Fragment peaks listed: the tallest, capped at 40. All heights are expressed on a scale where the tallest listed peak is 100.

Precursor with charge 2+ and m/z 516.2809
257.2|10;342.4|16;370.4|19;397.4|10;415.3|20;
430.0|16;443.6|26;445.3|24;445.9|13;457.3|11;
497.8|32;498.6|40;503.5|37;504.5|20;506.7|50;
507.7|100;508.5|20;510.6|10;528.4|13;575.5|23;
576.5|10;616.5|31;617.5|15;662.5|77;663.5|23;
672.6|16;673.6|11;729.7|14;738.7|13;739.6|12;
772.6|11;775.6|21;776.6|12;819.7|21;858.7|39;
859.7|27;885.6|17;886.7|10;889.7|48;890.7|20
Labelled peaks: 507.7 = precursor-H2O++, 662.5 = y5, 889.7 = y7, 663.5 = y5 iso1, 575.5 = y4, 775.6 = y6, 890.7 = y7 iso1, 370.4 = b4, 885.6 = b8, 342.4 = a4, 776.6 = y6 iso1, 457.3 = b5, 772.6 = b7, 886.7 = b8 iso1, 257.2 = b3, 576.5 = y4 iso1
Best hit: AANLSWELK
Reliability: 99%
Close rivals: none
Formula: C47H74N12O14; Mass error: +2.4 ppm; Bonds covered: 6 of 8; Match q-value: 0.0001; Precursor neutral mass: 1030.547 Da

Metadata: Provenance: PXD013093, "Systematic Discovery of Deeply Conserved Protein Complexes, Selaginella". Biological source: Selaginella moellendorffii. Native extract in Tris/NaCl/NP40 buffer; SEC or triple-column ion exchange (PolyWax, PolyWax, PolyCAT) HPLC fractionation; SP3 or ultrafiltration buffer exchange, reduction/alkylation, trypsin digest, C18 desalting; 75 min data-dependent LC-MS/MS on Orbitrap Fusion/Lumos. Sample details: run type: fraction series; material: green tissue; extract: native protein extract, size exclusion chromatography; fraction: SEC fraction 20. The proteins were cleaved with trypsin. Instrument used: Orbitrap Fusion Lumos. MS2 resolution: low (0.5 m/z tolerance).